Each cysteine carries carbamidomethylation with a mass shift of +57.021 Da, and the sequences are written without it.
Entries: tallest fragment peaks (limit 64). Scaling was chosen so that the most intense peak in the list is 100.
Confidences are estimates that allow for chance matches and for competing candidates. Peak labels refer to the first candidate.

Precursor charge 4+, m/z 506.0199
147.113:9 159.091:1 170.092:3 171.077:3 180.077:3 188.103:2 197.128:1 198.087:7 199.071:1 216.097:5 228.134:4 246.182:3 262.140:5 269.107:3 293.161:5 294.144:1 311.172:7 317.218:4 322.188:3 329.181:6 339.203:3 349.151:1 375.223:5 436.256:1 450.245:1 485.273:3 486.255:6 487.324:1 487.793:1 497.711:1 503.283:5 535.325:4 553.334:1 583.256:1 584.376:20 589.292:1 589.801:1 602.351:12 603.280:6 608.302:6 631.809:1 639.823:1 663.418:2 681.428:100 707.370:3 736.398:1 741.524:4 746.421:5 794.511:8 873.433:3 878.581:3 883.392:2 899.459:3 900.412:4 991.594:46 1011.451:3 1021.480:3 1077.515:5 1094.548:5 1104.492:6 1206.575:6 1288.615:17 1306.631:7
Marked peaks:
* 147.113 = y1
* 262.140 = y2
* 375.223 = y3
* 503.283 = y4
* 602.351 = y5
* 322.188 = b3
* 450.245 = b4
* 873.433 = b8
* 1077.515 = b10
* 1306.631 = b12
* 485.273 = y4-H2O
* 486.255 = y4-NH3
* 1288.615 = b12-H2O
Top candidate: ALHQQASHFGQTLVQLDK
Match confidence: confident, 99%
PTMs: none | Formula: C89H141N27O27 | Precursor error: +0.7 ppm | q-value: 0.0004 | From protein: Dynactin subunit 2 (NEMVEDRAFT_v1g242304, A7S251) | Taxon: Nematostella vectensis | Neutral mass: 2020.050 Da

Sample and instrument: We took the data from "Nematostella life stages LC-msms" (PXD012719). Organism of origin: Nematostella vectensis. Digestion of the proteins employed trypsin. The peptides were measured on Q Exactive. Fragments with a clear isotope pattern were recalculated as singly charged ions.